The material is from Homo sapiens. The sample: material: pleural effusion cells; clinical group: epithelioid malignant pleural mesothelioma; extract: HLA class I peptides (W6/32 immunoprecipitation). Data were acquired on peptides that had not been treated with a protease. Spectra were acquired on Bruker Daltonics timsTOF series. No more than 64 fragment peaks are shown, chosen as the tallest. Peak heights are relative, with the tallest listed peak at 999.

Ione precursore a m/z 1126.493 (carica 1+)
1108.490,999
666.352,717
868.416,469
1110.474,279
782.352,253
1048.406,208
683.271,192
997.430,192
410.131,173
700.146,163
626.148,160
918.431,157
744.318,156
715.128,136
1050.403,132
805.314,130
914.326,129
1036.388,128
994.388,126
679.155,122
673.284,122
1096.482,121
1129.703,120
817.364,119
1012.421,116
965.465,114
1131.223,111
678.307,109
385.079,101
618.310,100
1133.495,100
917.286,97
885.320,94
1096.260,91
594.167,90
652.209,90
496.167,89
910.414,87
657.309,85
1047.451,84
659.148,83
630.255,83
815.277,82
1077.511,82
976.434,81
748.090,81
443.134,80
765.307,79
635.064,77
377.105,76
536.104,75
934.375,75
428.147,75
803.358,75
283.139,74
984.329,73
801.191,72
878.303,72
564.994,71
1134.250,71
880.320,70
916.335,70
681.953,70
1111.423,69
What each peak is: 666.352 = y5+ | 868.416 = y7+ +SD | 997.430 = y8+ +E | 817.364 = b7+ | 443.134 = b4-H2O+ | 1108.490 = precursor-H2O+
Peptide: EESDLSRQY - very high
Modified residues: none
Formula: C46H71N13O20
Calculated mass: 1125.4938 Da
Intensity explained: 29%
From protein: General transcription factor 3C polypeptide 1 (GTF3C1, Q12789)
Protein positions: 435-443